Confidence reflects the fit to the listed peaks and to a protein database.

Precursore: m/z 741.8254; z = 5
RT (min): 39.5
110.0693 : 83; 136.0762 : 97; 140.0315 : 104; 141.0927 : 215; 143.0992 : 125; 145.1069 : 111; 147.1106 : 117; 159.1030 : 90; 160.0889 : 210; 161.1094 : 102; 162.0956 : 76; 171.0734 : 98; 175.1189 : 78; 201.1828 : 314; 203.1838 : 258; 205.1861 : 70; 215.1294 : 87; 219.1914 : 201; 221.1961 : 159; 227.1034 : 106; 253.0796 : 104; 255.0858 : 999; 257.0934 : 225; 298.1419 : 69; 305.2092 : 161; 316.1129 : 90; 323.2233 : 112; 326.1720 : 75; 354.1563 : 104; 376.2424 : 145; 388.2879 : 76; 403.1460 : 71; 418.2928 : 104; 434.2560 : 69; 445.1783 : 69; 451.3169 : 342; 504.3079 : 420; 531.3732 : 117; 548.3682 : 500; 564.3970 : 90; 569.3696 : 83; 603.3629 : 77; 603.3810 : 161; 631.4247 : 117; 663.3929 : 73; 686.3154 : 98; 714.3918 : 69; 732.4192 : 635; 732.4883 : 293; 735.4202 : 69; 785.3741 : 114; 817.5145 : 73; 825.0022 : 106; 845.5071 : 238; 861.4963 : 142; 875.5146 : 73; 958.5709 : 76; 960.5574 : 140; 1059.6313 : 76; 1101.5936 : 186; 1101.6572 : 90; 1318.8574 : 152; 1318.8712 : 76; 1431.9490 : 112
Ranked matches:
  (+304.21)-AQVEIITDGEEPAEM(+15.99)IQVLGPK(+304.21)PALK(+304.21)	99%
Elemental formula: C144[13C]21H278N39[15N]3O50S; Monoisotopic mass: 3704.0838 Da; Precursor mass error: +1.8 ppm; Cleavages seen: 13 of 25; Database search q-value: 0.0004; Species: Mus musculus; Order not fixed by the main ion series: D8-V18, P21-K22, P23-A24
What each peak is: 732.4192 is b_4; 504.3079 is b_2; 451.3169 is y_1; 732.4883 is y_4; 845.5071 is b_5; 305.2092 is cleaved tag; 603.3810 is b_3; 376.2424 is b_1; 631.4247 is y_6²⁺; 1431.9490 is y_8; 686.3154 is int(PAEM(+15.99)IQ); 316.1129 is int(GEE); 564.3970 is y_2; 958.5709 is b_6; 1059.6313 is b_7; 1318.8712 is y_7; 403.1460 is int(TDGE)

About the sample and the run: Biological source: Mus musculus. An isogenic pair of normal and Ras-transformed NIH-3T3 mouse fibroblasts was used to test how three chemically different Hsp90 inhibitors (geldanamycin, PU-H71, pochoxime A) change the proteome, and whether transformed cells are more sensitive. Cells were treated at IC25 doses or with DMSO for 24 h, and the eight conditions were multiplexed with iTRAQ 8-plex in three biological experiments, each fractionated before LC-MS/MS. The peptides come from proteins digested with trypsin. These spectra were measured on TripleTOF 5600.